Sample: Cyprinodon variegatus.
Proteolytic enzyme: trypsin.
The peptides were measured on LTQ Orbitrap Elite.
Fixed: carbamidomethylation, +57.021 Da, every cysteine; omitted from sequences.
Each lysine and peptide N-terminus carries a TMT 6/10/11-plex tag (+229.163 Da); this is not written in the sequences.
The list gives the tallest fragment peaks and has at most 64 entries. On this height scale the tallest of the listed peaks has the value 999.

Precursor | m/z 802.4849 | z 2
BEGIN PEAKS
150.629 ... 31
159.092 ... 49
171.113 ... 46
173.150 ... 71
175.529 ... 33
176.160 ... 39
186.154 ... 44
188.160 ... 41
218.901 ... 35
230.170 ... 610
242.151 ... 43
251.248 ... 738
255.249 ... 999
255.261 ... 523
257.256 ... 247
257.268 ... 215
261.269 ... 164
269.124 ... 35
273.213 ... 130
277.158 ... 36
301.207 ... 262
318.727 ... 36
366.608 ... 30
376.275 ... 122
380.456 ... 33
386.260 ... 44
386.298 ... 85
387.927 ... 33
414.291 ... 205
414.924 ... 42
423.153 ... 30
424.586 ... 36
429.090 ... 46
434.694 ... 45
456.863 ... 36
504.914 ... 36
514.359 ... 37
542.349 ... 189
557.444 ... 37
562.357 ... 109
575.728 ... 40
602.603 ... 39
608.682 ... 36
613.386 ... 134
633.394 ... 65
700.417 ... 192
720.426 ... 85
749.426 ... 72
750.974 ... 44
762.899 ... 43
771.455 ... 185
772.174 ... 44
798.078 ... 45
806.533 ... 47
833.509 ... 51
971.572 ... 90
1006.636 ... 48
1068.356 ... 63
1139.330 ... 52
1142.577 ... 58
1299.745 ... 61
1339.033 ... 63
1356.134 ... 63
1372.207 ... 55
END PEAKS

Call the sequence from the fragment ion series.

The uncharged mass of the precursor at m/z 802.4849 (2+) is 1602.955 Da.

y ions in order from the C-terminus, measured from water plus a proton (19.018):
y1 376.275: +357.257 = K(+229.16)
y2 562.357: +186.082 = W
y3 633.394: +71.037 = A
y4 720.426: +87.032 = S
y5 833.509: +113.083 = L/I
From: last y ion; to: whole peptide (MH+); difference: 770.45 = a gap of unknown composition

The b-ion series, read from the N-terminus, with a start of 1.007 (one proton):
b1 301.207: +300.200 = A with the terminal +229.16
b2 414.291: +113.084 = L/I
b3 542.349: +128.058 = Q
b4 613.386: +71.037 = A
b5 700.417: +87.031 = S
b6 771.455: +71.038 = A
b8 971.572: +200.117 = a gap that fits L/I + S, or T + V (order open)
From the last b ion to the whole peptide (MH+ - H2O): 614.38 = a gap of unknown composition

The matched peptide is ALQASALSAWK, calculated mass 1602.950 Da. These steps cannot tell L from I.

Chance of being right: 99%
Fragment assignments:
mz,ion
159.092,W immonium
230.170,intact tag
273.213,a1
301.207,b1
376.275,y1
386.298,a2
414.291,b2
514.359,a3
542.349,b3
562.357,y2
613.386,b4
633.394,y3
700.417,b5
720.426,y4
771.455,b6
833.509,y5
971.572,b8